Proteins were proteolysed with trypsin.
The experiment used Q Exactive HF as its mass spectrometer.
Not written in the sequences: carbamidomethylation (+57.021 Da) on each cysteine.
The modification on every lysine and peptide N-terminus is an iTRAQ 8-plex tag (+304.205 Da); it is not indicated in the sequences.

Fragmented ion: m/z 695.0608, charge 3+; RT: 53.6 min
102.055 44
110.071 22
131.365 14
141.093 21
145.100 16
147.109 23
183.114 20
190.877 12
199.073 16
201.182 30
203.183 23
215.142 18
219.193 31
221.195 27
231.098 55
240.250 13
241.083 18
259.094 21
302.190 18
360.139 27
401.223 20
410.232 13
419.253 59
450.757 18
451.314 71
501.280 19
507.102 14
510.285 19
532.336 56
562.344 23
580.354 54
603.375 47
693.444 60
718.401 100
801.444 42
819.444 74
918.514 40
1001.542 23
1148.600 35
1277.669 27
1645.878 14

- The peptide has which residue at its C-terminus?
  Lysine (K)

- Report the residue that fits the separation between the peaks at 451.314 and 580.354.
  The gap equals 129.040 and corresponds to glutamate (E), which has a residue mass of 129.043.

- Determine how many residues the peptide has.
  Length: 13 residues.

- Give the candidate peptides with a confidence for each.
  1. NLAN[+0.9840]TVTEEILEK, firm, 99%

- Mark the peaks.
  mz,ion
102.06,E immonium
231.10,internal-TE
360.14,internal-TEE
419.25,b1
451.31,y1
532.34,b2
562.34,y2-H2O
580.35,y2
603.38,b3
693.44,y3
718.40,b4
801.44,b5-H2O
819.44,b5
918.51,b6
1001.54,b7-H2O
1148.60,b8

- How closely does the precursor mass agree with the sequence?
  The m/z should be 695.0629 in theory, so the error is -3.1 ppm.

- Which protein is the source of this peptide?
  Synaptotagmin binding cytoplasmic RNA interacting protein (SYNCRIP, A0A452FZ40), residues 344 to 356; it is shared, with other genes numbering 1.